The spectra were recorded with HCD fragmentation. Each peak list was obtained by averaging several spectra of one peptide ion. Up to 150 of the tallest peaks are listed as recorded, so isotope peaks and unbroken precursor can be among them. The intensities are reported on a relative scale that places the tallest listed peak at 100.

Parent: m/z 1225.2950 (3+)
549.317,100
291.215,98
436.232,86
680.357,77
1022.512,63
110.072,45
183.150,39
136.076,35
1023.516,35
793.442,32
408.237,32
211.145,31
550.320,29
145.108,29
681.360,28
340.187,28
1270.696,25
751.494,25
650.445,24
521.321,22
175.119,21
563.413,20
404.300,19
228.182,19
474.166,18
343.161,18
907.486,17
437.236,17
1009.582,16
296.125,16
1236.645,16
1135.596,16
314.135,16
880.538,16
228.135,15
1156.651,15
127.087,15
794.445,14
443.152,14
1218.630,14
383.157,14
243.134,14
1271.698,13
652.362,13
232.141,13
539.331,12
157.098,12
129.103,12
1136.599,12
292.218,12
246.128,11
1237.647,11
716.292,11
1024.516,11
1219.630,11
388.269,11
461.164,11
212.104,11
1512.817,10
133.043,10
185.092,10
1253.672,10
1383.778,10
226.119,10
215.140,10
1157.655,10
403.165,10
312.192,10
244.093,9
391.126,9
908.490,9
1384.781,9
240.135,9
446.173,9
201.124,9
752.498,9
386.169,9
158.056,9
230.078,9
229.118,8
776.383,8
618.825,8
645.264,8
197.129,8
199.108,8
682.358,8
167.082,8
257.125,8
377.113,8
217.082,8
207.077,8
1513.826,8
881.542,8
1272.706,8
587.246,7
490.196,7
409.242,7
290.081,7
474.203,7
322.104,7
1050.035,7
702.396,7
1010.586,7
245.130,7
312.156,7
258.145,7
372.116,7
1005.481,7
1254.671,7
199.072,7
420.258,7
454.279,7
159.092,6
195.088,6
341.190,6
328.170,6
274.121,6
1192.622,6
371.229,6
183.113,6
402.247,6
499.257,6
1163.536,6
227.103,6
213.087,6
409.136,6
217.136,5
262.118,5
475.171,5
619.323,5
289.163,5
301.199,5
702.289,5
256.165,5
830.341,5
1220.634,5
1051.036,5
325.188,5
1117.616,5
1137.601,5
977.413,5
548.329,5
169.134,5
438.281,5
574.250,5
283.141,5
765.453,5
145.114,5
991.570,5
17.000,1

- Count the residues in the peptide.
  Its length is 28 residues.

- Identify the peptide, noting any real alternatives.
  [+144.1021]-SGFIMLNDITPLEPSEC[+57.0215]IEINFEETSK[+144.1021]K[+144.1021], almost certain

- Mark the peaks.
  y1 291.215 | y2 563.413 | y3 650.445 | y4 751.494 | y5 880.538 | y6 1009.582 | y7 1156.651 | y8 1270.696 | y9 1383.778 | y10 1512.817 | y15^2 1050.035 | b1 232.141 | b2 289.163 | b3 436.232 | b4 549.317 | b5 680.357 | b6 793.442 | b7 907.486 | b8 1022.512 | b9 1135.596 | b10 1236.645 | y6-H2O 991.570 | y8-NH3 1253.672 | b8-NH3 1005.481 | b10-H2O 1218.630 | a3 408.237 | a4 521.321 | a5 652.362 | a6 765.453 | internal PS-CO 157.098 | internal PS-H2O 167.082 | internal PL-CO 183.150 | internal PS 185.092 | internal IT-H2O 197.129 | internal SE-H2O 199.072 | internal TP 199.108 | internal DI-CO 201.124 | internal PL 211.145 | internal IT 215.140 | internal SE 217.082 | internal IM-CO 217.136 | internal EP 227.103 | internal LN 228.135 | internal DI 229.118 | internal ND 230.078 | internal LE 243.134 | internal IM 245.130 | internal C[+57.0215]I-CO 246.128 | internal NF 262.118 | internal C[+57.0215]I 274.121 | internal EC[+57.0215] 290.081 | internal EPS-H2O 296.125 | internal ITP 312.192 | internal EPS 314.135 | internal PLE 340.187 | internal LND 343.161 | internal SEC[+57.0215] 377.113 | internal EC[+57.0215]I 403.165 | internal PLEP 437.236 | internal PSEC[+57.0215] 474.166 | internal MLND 474.203 | internal SEC[+57.0215]I 490.196 | internal PSEC[+57.0215]I 587.246 | internal PSEC[+57.0215]IE 716.292 | Imm-C(cam) 133.043 | whole tag 145.108 | y1+i 292.218 | internal PLE+i 341.190 | a3+i 409.242 | internal PSEC[+57.0215]+i 475.171 | b4+i 550.320 | b5+i 681.360 | b5+2i 682.358 | y4+i 752.498 | b6+i 794.445 | y5+i 881.542 | b7+i 908.490 | y6+i 1010.586 | b8+i 1023.516 | b8+2i 1024.516 | b9+i 1136.599 | b9+2i 1137.601 | y7+i 1157.655 | b10-H2O+i 1219.630 | b10-H2O+2i 1220.634 | b10+i 1237.647 | y8-NH3+i 1254.671 | y8+i 1271.698 | y8+2i 1272.706 | y9+i 1384.781 | y10+i 1513.826

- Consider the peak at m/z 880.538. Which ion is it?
  The ion y5 gives the peak at m/z 880.538; it corresponds to the last 5 residues (ETSKK), charge 1+.